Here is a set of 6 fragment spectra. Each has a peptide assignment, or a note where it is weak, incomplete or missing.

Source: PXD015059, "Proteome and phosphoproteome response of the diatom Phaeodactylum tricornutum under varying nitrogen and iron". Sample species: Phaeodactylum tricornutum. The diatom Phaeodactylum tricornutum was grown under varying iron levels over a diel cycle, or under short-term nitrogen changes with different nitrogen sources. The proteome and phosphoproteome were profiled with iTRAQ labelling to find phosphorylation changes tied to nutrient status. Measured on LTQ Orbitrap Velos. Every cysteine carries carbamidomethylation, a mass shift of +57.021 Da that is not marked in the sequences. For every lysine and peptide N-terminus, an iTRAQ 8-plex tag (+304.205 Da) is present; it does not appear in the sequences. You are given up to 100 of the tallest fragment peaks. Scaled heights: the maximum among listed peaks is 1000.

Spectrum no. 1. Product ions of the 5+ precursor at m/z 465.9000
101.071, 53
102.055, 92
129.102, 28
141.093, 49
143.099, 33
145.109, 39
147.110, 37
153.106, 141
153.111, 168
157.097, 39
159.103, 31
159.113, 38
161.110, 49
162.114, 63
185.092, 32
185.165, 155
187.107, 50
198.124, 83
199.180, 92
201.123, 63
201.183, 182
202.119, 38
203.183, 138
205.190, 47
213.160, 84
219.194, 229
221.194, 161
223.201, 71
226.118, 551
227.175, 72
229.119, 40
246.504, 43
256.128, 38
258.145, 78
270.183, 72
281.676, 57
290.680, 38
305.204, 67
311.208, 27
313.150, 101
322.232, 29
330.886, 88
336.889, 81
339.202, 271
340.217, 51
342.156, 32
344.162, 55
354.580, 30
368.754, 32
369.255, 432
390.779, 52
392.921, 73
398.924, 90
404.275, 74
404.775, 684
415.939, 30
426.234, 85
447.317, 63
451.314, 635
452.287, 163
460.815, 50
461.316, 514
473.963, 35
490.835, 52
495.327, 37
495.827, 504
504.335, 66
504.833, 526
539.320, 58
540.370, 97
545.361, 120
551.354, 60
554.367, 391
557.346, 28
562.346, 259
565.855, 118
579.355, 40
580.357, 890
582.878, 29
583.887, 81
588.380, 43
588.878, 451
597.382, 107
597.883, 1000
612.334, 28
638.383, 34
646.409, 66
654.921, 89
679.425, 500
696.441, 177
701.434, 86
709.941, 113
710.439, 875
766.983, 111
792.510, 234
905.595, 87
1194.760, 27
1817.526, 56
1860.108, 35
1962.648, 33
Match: KALSVSPQILVEK with an M+1 precursor
Posterior probability: 0.99
Runners-up: -
Observed mass: 2324.464 Da (M+1 peak)
Residues whose order the peaks leave open: none
Ions assigned: 101.071 is Imm-Q | 102.055 is Imm-E | 157.097 is int(SP-CO) | 159.113 is int(SV-CO) | 185.092 is int(SP) | 185.165 is int(LV-CO) | 187.107 is int(SV) | 198.124 is int(PQ-CO) | 199.180 is int(IL-CO) | 201.123 is int(LS) | 213.160 is int(LV) | 226.118 is int(PQ) | 227.175 is int(IL) | 229.119 is int(VE) | 281.676 is y2-H2O++ | 290.680 is y2++ | 313.150 is int(SPQ) | 339.202 is int(PQI) | 340.217 is y3++ | 369.255 is b1++ | 404.775 is b2++ | 426.234 is int(SPQI) | 451.314 is y1+ | 452.287 is int(PQIL) | 461.316 is b3++ | 495.827 is b4-H2O++ | 504.833 is b4++ | 545.361 is b5-H2O++ | 551.354 is int(PQILV) | 554.367 is b5++ | 557.346 is y7-NH3++ | 562.346 is y2-H2O+ | 565.855 is y7++ | 580.357 is y2+ | 588.878 is b6-H2O++ | 597.883 is b6++ | 646.409 is b7++ | 679.425 is y3+ | 701.434 is b8-H2O++ | 710.439 is b8++ | 766.983 is b9++ | 792.510 is y4+ | 905.595 is y5+ | 1194.760 is b6+

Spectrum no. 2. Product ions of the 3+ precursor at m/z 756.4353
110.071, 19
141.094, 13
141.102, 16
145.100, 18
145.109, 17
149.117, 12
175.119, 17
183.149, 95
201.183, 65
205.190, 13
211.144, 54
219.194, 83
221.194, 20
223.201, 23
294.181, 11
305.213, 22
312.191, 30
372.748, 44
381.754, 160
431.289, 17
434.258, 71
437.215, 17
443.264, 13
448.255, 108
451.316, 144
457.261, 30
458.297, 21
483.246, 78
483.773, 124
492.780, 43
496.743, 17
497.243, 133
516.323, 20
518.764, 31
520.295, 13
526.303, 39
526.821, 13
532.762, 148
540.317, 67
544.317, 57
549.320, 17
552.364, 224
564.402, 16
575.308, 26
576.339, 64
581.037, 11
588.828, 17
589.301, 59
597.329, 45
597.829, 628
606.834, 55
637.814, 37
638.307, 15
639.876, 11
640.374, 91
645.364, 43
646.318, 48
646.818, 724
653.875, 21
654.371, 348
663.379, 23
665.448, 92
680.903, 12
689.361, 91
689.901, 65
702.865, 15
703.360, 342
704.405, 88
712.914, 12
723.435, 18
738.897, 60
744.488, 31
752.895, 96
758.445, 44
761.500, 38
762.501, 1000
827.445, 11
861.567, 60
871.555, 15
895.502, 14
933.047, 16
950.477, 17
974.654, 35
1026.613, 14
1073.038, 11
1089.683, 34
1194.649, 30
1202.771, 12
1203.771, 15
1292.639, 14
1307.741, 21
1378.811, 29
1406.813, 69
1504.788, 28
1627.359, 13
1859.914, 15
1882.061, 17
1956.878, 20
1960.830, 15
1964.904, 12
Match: RDS(+79.97)LHALDLVPLTK with an M+1 precursor
Posterior probability: 0.99
Runners-up: -
Observed mass: 2266.284 Da (M+1 peak)
Residues whose order the peaks leave open: R1-D2, S3-H5
Ions assigned: 110.071 is Imm-H | 183.149 is int(PL-CO) | 211.144 is int(PL) | 294.181 is int(PLT-H2O) | 305.213 is whole tag | 312.191 is int(PLT) | 372.748 is y4-H2O++ | 381.754 is y4++ | 431.289 is y5++ | 437.215 is int(HALD) | 448.255 is b5-H3PO4++ | 451.316 is y1+ | 483.773 is b6-H3PO4++ | 497.243 is b5++ | 532.762 is b6++ | 540.317 is b7-H3PO4++ | 552.364 is y2+ | 576.339 is b2+ | 589.301 is b7++ | 597.829 is b8-H3PO4++ | 637.814 is b8-H2O++ | 638.307 is b8-NH3++ | 645.364 is b3-H3PO4+ | 646.818 is b8++ | 654.371 is b9-H3PO4++ | 665.448 is y3+ | 703.360 is b9++ | 723.435 is prec-H3PO4+++ | 744.488 is y4-H2O+ | 752.895 is b10++ | 758.445 is b4-H3PO4+ | 762.501 is y4+ | 861.567 is y5+ | 895.502 is b5-H3PO4+ | 974.654 is y6+ | 1089.683 is y7+ | 1194.649 is b8-H3PO4+ | 1202.771 is y8+ | 1203.771 is y8+ M+1 | 1292.639 is b8+ | 1307.741 is b9-H3PO4+ | 1406.813 is b10-H3PO4+ | 1504.788 is b10+

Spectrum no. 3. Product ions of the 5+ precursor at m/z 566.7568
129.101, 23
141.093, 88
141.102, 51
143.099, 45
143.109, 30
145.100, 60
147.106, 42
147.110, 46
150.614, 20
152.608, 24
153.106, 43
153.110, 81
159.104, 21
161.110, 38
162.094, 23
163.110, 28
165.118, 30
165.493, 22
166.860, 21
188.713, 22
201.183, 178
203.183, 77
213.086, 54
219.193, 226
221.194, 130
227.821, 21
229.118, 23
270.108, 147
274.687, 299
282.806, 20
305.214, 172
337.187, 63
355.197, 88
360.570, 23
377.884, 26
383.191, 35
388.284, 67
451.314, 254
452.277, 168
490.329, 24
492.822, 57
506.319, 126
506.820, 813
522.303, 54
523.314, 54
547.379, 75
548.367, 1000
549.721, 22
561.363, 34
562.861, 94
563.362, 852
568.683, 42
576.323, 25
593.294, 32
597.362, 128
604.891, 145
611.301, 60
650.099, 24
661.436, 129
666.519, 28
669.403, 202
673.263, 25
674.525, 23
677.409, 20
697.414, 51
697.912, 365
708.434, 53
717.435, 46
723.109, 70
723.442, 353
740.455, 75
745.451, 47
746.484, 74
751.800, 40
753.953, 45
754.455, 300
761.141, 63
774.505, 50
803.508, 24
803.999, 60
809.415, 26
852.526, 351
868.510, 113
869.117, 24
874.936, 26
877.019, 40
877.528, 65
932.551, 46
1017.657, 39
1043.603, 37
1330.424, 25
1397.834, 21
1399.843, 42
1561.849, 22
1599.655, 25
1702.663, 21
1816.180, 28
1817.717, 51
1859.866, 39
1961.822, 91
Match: FAGKLPDGLLDKLPK with an M+1 precursor
Posterior probability: 0.99
Runners-up: -
Observed mass: 2828.748 Da (M+1 peak)
Residues whose order the peaks leave open: G3-K4
Ions assigned: 213.086 is int(PD) | 229.118 is int(LD) | 270.108 is int(PDG) | 274.687 is y2++ | 305.214 is whole tag | 383.191 is int(LPDG) | 451.314 is y1+ | 452.277 is b1+ | 490.329 is int(GK) | 506.820 is b4++ | 523.314 is b2+ | 547.379 is y4++ | 548.367 is y2+ | 561.363 is int(AGK) | 563.362 is b5++ | 568.683 is y10+++ | 604.891 is y5++ | 611.301 is int(PDGLLD) | 669.403 is b7++ | 697.912 is b8++ | 723.442 is b12+++ | 745.451 is b9-H2O++ | 746.484 is y8++ | 754.455 is b9++ | 761.141 is b13+++ | 774.505 is int(LLDK) | 803.999 is y9++ | 852.526 is y10++ | 868.510 is b11++

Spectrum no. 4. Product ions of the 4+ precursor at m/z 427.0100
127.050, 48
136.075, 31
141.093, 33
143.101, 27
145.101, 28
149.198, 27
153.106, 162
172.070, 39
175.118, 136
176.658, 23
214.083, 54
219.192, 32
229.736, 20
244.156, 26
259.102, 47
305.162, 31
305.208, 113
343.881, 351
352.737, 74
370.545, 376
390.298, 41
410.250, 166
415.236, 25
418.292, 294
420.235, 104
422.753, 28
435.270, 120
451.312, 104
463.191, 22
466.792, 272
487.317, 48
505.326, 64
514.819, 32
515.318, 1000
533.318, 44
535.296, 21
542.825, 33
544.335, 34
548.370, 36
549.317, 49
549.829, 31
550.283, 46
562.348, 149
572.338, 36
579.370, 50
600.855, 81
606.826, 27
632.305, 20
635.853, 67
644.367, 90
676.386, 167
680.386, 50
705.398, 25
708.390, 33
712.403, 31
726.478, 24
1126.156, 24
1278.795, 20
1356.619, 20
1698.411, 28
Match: LSGNPLDRPK
Posterior probability: 0.99
Runners-up: -
Observed mass: 1704.011 Da
Residues whose order the peaks leave open: none
Ions assigned: 172.070 is int(GN) | 259.102 is int(SGN) | 305.208 is whole tag | 343.881 is y6+++ | 352.737 is y3++ | 390.298 is a1+ | 410.250 is y4++ | 418.292 is b1+ | 422.753 is prec-NH3++++ | 451.312 is y1+ | 466.792 is y5++ | 487.317 is b2-H2O+ | 505.326 is b2+ | 515.318 is y6++ | 544.335 is b3-H2O+ | 548.370 is y2+ | 562.348 is b3+ | 572.338 is y7++ | 600.855 is y8++ | 635.853 is y9-NH3++ | 644.367 is y9++ | 676.386 is b4+

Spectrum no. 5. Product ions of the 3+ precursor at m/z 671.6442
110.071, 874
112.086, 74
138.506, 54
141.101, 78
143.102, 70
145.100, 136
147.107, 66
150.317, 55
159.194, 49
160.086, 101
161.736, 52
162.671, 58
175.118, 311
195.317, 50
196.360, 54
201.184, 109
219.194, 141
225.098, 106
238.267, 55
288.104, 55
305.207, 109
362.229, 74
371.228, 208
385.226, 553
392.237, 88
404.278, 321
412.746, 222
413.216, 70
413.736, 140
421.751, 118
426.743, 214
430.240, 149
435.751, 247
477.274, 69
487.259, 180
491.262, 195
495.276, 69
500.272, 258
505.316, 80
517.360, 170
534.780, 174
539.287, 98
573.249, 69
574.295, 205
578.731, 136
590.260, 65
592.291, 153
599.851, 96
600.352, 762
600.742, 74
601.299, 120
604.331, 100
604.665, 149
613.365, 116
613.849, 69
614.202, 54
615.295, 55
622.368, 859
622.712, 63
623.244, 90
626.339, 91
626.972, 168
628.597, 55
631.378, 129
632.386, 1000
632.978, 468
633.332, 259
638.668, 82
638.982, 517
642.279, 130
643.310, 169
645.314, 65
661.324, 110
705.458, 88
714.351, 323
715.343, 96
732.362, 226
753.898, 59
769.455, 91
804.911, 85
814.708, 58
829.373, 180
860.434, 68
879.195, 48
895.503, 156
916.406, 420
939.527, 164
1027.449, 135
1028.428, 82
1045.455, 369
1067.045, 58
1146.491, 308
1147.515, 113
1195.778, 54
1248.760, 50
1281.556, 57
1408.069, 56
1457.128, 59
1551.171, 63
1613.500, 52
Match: no reliable match
Observed mass: 2011.911 Da

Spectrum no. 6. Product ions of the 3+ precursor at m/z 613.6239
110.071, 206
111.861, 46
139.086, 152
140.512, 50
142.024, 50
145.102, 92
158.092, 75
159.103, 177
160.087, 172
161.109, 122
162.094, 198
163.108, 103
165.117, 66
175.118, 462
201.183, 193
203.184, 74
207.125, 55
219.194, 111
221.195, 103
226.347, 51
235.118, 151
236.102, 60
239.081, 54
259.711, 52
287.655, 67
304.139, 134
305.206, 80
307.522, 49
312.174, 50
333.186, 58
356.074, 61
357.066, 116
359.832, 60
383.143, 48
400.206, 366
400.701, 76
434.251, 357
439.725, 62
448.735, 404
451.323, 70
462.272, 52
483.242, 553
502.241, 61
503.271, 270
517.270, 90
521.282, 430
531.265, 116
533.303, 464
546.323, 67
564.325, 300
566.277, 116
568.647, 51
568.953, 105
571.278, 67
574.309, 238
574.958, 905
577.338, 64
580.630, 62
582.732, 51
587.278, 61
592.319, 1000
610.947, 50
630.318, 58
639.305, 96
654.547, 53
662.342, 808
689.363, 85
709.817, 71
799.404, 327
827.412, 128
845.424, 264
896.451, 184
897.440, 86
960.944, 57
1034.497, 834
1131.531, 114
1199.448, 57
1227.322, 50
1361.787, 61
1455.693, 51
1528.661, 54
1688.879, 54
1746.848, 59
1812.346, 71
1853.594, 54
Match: ESAPSS(+79.97)PHESLSAR
Posterior probability: 0.90
Runners-up: ESAPS(+79.97)SPHESLSAR, probability 0.10
Observed mass: 1837.850 Da
Residues whose order the peaks leave open: S5-S6, S10-L11, S12-A13
Ions assigned for the leading candidate: 110.071 is Imm-H | 158.092 is y1-NH3+ | 175.118 is y1+ | 207.125 is int(PH-CO) | 235.118 is int(PH) | 305.206 is whole tag | 333.186 is y3+ | 400.206 is y7++ | 400.701 is y7++ M+1 | 434.251 is b1+ | 439.725 is y8-H2O++ | 448.735 is y8++ | 483.242 is y9-H3PO4++ | 503.271 is b2-H2O+ | 521.282 is b2+ | 533.303 is y5+ | 564.325 is a3+ | 574.309 is b3-H2O+ | 592.319 is b3+ | 662.342 is y6+ | 689.363 is b4+ | 799.404 is y7+ | 845.424 is b6-H3PO4+ | 896.451 is y8+ | 897.440 is y8+ M+1